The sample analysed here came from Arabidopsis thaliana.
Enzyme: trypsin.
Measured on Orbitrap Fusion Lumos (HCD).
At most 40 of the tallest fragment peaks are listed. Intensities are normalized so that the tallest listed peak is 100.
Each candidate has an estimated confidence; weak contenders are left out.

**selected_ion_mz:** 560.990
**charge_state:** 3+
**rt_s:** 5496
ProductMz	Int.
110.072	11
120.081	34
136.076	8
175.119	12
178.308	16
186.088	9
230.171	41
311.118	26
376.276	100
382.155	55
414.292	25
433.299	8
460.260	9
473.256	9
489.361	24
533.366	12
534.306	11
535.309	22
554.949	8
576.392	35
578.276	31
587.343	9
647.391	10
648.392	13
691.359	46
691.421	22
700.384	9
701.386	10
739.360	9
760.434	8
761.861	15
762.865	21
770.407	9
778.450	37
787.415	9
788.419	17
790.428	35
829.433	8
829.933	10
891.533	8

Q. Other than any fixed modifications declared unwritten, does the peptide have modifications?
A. Yes, the peptide is modified: acetylation on the N-terminus and a TMT 6/10/11-plex tag on K13.

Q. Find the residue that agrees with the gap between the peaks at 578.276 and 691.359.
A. The gap is 113.083, which matches leucine or isoleucine (L/I), residue mass 113.084.

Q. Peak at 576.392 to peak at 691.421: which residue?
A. It works out to 115.029, which fits aspartate (D) (residue mass 115.027).

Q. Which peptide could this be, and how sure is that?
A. (+42.01)-MHAPVLVLSDSLK(+229.16)
How sure: almost certain

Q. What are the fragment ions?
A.
ion	m/z
immonium H	110.072
cleaved tag	230.171
b2	311.118
y1	376.276
b3	382.155
y2	489.361
y3	576.392
b5	578.276
b6	691.359
y4	691.421
y5-H2O	760.434
y5	778.450
b7	790.428
y6	891.533

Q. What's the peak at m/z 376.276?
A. m/z 376.276 is due to y1, that is, the last residue (K), charge 1+.

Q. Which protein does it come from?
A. T-complex protein 1 subunit gamma (CCT3, Q84WV1), residues 1 to 13; number of other genes with the same peptide: 1.